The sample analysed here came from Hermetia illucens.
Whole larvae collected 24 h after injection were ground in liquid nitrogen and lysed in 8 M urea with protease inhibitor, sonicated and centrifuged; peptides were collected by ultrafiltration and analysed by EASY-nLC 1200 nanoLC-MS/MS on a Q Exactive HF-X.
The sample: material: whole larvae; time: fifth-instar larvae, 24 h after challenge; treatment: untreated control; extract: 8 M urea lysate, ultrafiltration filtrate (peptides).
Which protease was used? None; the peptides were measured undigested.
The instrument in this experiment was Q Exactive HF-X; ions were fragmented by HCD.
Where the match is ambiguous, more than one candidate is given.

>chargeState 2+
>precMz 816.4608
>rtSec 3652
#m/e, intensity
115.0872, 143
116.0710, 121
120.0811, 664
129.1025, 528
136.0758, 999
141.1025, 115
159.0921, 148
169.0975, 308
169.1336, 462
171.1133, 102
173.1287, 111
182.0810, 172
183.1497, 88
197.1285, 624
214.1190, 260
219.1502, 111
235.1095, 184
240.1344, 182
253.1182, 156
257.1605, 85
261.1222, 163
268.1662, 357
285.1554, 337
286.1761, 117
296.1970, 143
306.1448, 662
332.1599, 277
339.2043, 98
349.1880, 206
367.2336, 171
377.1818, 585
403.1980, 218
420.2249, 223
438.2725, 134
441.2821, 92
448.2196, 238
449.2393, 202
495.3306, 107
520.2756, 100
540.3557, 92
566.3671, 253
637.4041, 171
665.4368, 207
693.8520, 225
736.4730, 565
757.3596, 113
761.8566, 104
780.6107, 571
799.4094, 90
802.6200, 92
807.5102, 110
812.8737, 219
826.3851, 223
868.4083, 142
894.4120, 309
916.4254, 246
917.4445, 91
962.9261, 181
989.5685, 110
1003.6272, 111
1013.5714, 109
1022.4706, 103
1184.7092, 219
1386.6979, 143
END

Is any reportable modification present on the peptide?
Negative.

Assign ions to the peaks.
y(1)+ = 182.0810, y(2)+ = 253.1182, y(4)+ = 449.2393, y(5)+ = 520.2756, y(12)+ = 1184.7092, b(3)+ = 306.1448, b(4)+ = 377.1818, b(5)+ = 448.2196, b(11)+ = 1013.5714, y(2)-H2O+ = 235.1095, a(2)+ = 115.0872, a(4)+ = 349.1880, a(5)+ = 420.2249, int AAP = 240.1344, int APV = 268.1662, int PVV = 296.1970, int AAPV = 339.2043, int APVV = 367.2336, int YAAP = 403.1980, int PVVAK = 495.3306, int PVVAKA = 566.3671, Imm-Y = 136.0758

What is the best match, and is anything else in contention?
AAYAAPVVAKAVAPVAY, 99%

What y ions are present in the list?
y1, y2, y4, y5 and y12.

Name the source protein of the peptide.
Cuticle protein (HERILL_LOCUS7065, A0A7R8YT47), residues 146 to 162 (other genes whose proteins hold it: 1).